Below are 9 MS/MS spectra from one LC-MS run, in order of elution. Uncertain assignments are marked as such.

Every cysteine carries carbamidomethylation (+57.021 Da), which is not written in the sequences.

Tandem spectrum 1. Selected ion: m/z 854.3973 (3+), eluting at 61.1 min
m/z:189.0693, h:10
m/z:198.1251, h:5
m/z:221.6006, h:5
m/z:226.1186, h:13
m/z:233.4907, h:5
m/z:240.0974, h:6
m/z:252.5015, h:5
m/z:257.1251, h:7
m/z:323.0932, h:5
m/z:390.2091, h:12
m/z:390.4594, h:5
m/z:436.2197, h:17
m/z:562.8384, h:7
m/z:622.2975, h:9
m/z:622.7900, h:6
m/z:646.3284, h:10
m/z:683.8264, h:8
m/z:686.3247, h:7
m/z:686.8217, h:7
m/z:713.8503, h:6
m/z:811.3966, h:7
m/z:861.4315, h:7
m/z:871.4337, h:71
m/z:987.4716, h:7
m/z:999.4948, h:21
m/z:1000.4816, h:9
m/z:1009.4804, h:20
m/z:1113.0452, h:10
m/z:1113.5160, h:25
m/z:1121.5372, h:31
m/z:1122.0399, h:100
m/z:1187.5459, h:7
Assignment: GMMPQYDRQAQQQQPQQQSQR (high)
Chemical formula: C103H165N37O36S2
Mass error: +1.6 ppm
Bond coverage: 6 of 20
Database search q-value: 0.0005
Peak identities: 189.0693 = b2; 198.1251 = internal PQ-CO; 226.1186 = internal PQ; 257.1251 = internal QQ; 390.2091 = y3; 436.2197 = y7^2+; 646.3284 = y5; 683.8264 = y11-NH3^2+; 861.4315 = y14-NH3^2+; 871.4337 = y7; 999.4948 = y8; 1000.4816 = y16-NH3^2+; 1121.5372 = y18^2+

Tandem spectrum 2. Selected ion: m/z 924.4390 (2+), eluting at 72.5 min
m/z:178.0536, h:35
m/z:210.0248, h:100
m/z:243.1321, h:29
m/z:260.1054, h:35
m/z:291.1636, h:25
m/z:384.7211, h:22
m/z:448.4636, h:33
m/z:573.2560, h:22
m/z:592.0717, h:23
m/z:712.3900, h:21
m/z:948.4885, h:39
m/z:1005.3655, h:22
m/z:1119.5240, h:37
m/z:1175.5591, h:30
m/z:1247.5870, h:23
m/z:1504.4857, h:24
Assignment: EIVCVQAGQCGNQIGSK (high)
Chemical formula: C74H126N24O27S2
Mass error: -1.7 ppm
Bond coverage: 4 of 16
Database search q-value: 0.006
Peak identities: 243.1321 = b2; 291.1636 = y3; 1119.5240 = y11; 1247.5870 = y12

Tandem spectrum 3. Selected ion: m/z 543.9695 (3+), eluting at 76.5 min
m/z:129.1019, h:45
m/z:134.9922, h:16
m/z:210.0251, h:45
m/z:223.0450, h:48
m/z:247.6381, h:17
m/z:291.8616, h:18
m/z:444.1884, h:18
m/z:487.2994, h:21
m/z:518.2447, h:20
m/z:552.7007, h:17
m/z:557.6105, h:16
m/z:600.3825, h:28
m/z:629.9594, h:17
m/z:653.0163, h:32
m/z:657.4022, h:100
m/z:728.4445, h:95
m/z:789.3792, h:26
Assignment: QSTKDAGTIAGLNVVR (high)
Chemical formula: C68H120N22O24
Mass error: +1.3 ppm
Bond coverage: 5 of 15
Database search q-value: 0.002
Peak identities: 487.2994 = y4; 600.3825 = y5; 657.4022 = y6; 728.4445 = y7; 789.3792 = b8

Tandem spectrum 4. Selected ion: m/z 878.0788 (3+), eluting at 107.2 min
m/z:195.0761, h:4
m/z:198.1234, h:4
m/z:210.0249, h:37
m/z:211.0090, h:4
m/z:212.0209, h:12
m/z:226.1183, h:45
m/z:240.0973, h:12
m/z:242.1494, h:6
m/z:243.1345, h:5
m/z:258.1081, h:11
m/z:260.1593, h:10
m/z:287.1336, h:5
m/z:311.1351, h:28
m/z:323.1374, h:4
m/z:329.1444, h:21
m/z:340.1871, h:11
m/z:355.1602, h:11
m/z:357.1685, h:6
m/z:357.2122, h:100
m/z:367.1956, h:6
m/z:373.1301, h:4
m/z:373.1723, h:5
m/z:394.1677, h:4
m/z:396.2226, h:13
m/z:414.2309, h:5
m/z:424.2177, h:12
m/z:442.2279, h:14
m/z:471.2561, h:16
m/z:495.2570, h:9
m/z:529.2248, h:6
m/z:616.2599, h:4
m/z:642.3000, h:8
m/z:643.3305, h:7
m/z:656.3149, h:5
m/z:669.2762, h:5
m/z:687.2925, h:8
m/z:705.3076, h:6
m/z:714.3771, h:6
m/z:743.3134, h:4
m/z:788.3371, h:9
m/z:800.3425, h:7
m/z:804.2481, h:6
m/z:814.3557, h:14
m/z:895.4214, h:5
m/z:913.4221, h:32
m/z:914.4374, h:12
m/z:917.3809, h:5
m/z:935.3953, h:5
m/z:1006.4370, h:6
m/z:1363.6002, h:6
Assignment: EQAIAEGDVPSSTSSSATEAATANPQL (high)
Chemical formula: C107H174N30O47
Mass error: -0.1 ppm
Bond coverage: 9 of 26
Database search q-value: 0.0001
Peak identities: 198.1234 = internal PQ-CO; 226.1183 = internal PQ; 240.0973 = b2-H2O; 242.1494 = y2-H2O; 243.1345 = y2-NH3; 258.1081 = b2; 260.1593 = y2; 287.1336 = internal TAN; 311.1351 = b3-H2O; 329.1444 = b3; 340.1871 = y3-NH3; 357.2122 = y3; 373.1723 = internal PSST; 414.2309 = a4; 424.2177 = b4-H2O; 442.2279 = b4; 471.2561 = y4; 495.2570 = b5-H2O; 714.3771 = y7; 814.3557 = b8; 913.4221 = b9

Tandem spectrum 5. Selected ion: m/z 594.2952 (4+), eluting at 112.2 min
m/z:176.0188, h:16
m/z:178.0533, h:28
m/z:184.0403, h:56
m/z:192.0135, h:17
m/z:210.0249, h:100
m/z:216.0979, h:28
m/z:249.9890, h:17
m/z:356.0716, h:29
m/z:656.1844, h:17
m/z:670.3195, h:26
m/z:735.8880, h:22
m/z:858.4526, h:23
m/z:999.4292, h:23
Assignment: TNAENEFVTIKKDVDGAYMTK (low)
Peak identities: 216.0979 = b2; 670.3195 = y6; 858.4526 = y15^2+; 999.4292 = y9

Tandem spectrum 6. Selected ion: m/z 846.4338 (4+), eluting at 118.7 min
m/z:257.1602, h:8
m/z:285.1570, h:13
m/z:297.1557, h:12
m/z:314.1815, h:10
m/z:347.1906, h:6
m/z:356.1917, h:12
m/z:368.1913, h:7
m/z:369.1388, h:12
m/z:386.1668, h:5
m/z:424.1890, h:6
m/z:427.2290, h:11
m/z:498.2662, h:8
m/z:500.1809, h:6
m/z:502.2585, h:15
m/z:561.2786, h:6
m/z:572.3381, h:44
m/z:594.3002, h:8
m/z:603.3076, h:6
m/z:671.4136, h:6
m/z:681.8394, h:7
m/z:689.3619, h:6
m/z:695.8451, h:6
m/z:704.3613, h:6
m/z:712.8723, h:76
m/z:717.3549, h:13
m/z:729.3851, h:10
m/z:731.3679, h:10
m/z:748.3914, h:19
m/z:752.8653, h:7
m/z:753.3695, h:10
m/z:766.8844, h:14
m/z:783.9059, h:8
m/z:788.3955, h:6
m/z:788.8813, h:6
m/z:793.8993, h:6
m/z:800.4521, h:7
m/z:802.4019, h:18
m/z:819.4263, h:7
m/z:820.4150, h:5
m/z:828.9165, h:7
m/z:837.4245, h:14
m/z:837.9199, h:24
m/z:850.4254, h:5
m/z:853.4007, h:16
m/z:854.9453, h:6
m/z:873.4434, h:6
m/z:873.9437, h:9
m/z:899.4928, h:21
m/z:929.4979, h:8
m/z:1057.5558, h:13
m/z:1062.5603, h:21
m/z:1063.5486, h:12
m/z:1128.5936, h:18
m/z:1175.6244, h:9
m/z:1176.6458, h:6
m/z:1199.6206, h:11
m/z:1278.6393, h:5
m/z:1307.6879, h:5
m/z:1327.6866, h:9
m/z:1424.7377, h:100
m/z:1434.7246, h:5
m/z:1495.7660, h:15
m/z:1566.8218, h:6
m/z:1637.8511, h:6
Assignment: GLGGGGGGVTMPAHAVAAAAAAAAAPGAAAQEEVPKAEK (very high)
Chemical formula: C144H236N44O48S
Mass error: -1.1 ppm
Bond coverage: 19 of 38
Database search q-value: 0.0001
Peak identities: 257.1602 = a4; 285.1570 = b4; 297.1557 = internal AAPG; 347.1906 = y3; 368.1913 = internal PGAAA; 572.3381 = y5; 594.3002 = b9-H2O; 671.4136 = y6; 695.8451 = b17^2+; 704.3613 = y14-NH3^2+; 712.8723 = y14^2+; 731.3679 = b18^2+; 748.3914 = y15^2+; 766.8844 = b19^2+; 783.9059 = y16^2+; 800.4521 = y7; 802.4019 = b20^2+; 819.4263 = y17^2+; 828.9165 = b21-H2O^2+; 837.9199 = b21^2+; 854.9453 = y18^2+; 873.4434 = b22^2+; 873.9437 = b22^2+ iso1; 929.4979 = y8; 1057.5558 = y9; 1128.5936 = y10; 1199.6206 = y11; 1327.6866 = y13; 1424.7377 = y14; 1495.7660 = y15; 1566.8218 = y16; 1637.8511 = y17

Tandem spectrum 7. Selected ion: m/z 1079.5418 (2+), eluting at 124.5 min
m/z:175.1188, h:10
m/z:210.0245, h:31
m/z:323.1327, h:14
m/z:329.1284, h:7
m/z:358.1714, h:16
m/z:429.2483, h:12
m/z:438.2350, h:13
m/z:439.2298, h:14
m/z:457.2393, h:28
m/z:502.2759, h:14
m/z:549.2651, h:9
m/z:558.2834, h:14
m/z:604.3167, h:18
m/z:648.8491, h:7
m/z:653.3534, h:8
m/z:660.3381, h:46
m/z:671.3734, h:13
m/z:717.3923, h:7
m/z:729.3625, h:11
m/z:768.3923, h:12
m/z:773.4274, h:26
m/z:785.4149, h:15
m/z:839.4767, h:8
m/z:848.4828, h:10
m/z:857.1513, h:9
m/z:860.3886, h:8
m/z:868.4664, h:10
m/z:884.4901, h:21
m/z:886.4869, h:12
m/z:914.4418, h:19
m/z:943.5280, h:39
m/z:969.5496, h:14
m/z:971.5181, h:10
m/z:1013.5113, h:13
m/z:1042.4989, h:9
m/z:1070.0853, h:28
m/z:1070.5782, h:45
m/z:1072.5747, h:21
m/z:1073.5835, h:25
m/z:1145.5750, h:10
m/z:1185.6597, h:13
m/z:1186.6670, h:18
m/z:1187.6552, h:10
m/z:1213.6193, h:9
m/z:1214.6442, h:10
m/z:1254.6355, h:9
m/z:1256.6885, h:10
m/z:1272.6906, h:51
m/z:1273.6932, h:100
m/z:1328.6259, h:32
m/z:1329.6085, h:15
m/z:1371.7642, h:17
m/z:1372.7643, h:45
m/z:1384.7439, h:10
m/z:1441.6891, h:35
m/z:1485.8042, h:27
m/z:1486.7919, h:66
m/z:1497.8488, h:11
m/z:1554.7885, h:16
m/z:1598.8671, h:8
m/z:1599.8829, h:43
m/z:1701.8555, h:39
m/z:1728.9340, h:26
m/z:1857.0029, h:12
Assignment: DNKVFILGEEVGQYQGAYK (very high)
Chemical formula: C98H148N24O31
Mass error: -2.4 ppm
Bond coverage: 9 of 18
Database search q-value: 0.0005
Peak identities: 358.1714 = b3; 438.2350 = y4; 439.2298 = b4-H2O; 457.2393 = b4; 549.2651 = y5-NH3; 604.3167 = b5; 717.3923 = b6; 729.3625 = y6; 914.4418 = y8; 1013.5113 = y9; 1145.5750 = b10; 1328.6259 = y12; 1441.6891 = y13; 1554.7885 = y14; 1701.8555 = y15
Another precursor seems to contribute: KTAQELNVSLEGIIGTGGGVGR (2+, m/z 1078.58): 175.1188 = y1; 429.2483 = b4; 502.2759 = y6; 671.3734 = b6; 773.4274 = y9; 785.4149 = b7; 884.4901 = b8; 971.5181 = b9; 1072.5747 = y12; 1185.6597 = y13; 1272.6906 = y14; 1371.7642 = y15; 1485.8042 = y16

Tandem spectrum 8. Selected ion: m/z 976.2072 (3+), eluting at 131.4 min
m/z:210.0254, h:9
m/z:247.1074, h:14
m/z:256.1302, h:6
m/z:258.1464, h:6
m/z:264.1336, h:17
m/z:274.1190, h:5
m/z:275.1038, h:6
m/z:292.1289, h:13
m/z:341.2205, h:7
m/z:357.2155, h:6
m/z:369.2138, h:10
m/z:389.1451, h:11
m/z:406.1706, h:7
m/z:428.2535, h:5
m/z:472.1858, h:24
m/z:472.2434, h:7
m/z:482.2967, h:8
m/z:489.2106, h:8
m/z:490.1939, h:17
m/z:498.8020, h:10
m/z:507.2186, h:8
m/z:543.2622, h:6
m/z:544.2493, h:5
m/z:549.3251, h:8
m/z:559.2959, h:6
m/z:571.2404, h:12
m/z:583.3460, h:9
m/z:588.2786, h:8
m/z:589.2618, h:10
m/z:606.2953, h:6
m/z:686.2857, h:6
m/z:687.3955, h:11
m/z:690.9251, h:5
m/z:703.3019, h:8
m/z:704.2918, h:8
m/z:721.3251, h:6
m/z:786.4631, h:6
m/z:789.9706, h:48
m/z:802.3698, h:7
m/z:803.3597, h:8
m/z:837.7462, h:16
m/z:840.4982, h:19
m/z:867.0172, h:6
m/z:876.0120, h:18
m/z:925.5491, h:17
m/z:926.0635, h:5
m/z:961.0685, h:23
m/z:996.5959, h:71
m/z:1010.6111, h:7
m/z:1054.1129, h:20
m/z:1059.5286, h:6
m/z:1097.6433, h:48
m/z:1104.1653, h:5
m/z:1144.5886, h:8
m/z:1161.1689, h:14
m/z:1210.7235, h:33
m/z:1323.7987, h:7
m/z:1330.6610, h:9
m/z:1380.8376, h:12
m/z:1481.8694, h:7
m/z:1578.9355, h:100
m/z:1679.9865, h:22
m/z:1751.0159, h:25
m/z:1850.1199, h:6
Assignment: QYNTVDVSVAVATPTGLITPIVKNAQAR (very high)
Chemical formula: C129H216N36O41
Mass error: +2.5 ppm
Bond coverage: 21 of 27
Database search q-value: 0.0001
Peak identities: 256.1302 = internal PTG; 258.1464 = internal SVA; 264.1336 = a2; 274.1190 = b2-H2O; 275.1038 = b2-NH3; 292.1289 = b2; 341.2205 = internal VAVA; 357.2155 = internal VSVA; 369.2138 = internal VATP; 389.1451 = b3-NH3; 406.1706 = b3; 482.2967 = internal PTGLI; 489.2106 = b4-H2O; 490.1939 = b4-NH3; 498.8020 = y9^2+; 507.2186 = b4; 549.3251 = y10^2+; 559.2959 = y5; 583.3460 = internal PTGLIT; 588.2786 = b5-H2O; 589.2618 = b5-NH3; 606.2953 = b5; 687.3955 = y6; 690.9251 = y13^2+; 703.3019 = b6-H2O; 704.2918 = b6-NH3; 721.3251 = b6; 786.4631 = y7; 789.9706 = y15^2+; 802.3698 = b7-H2O; 803.3597 = b7-NH3; 840.4982 = y16^2+; 867.0172 = y17-H2O^2+; 876.0120 = y17^2+; 925.5491 = y18^2+; 961.0685 = y19^2+; 996.5959 = y9; 1010.6111 = y20^2+; 1054.1129 = y21^2+; 1059.5286 = b10-H2O; 1097.6433 = y10; 1161.1689 = y23^2+; 1210.7235 = y11; 1323.7987 = y12; 1330.6610 = b13-H2O; 1380.8376 = y13; 1481.8694 = y14; 1578.9355 = y15; 1679.9865 = y16; 1751.0159 = y17; 1850.1199 = y18

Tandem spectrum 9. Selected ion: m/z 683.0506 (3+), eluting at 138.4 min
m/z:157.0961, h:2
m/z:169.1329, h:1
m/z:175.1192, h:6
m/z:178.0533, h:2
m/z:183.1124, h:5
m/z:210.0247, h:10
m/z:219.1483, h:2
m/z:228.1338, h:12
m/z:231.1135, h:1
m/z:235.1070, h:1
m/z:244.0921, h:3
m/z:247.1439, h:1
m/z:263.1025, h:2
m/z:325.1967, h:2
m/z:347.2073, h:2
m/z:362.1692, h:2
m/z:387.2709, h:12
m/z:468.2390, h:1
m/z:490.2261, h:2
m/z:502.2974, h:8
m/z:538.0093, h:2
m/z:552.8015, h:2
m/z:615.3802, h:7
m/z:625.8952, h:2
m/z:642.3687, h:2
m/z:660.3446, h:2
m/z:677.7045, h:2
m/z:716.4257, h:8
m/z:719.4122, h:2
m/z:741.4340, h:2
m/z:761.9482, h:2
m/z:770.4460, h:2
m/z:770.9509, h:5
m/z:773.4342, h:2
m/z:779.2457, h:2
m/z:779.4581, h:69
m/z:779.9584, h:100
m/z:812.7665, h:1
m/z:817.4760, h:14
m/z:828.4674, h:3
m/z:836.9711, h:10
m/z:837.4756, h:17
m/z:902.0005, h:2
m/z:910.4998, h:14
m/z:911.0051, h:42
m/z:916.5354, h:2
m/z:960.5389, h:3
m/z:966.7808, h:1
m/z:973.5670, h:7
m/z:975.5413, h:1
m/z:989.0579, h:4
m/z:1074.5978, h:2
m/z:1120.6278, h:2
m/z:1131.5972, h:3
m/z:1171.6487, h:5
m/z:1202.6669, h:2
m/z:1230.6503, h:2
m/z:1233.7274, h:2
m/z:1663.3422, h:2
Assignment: AGVFDPARLFGVTTLDLVR (very high)
Chemical formula: C94H151N25O26
Mass error: +1.8 ppm
Bond coverage: 13 of 18
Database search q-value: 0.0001
Peak identities: 157.0961 = internal GV; 175.1192 = y1; 219.1483 = internal VF-CO; 228.1338 = b3; 235.1070 = internal FD-CO; 247.1439 = internal VF; 263.1025 = internal FD; 325.1967 = internal PAR; 362.1692 = internal VFD; 387.2709 = y3; 490.2261 = b5; 502.2974 = y4; 615.3802 = y5; 642.3687 = internal PARLFG; 716.4257 = y6; 770.4460 = y14-H2O^2+; 770.9509 = y14-NH3^2+; 773.4342 = b15^2+; 779.4581 = y14^2+; 779.9584 = y14^2+ iso1; 817.4760 = y7; 828.4674 = y15-NH3^2+; 836.9711 = y15^2+; 837.4756 = y15^2+ iso1; 902.0005 = y16-NH3^2+; 910.4998 = y16^2+; 916.5354 = y8; 973.5670 = y9; 1120.6278 = y10; 1131.5972 = b11; 1202.6669 = a12; 1230.6503 = b12; 1233.7274 = y11

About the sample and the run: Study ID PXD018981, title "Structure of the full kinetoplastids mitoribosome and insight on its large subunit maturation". The study's record names Leishmania tarentolae and Trypanosoma cruzi cruzi. Enzymatic digestion was performed using trypsin. What were the spectra measured on? Q Exactive.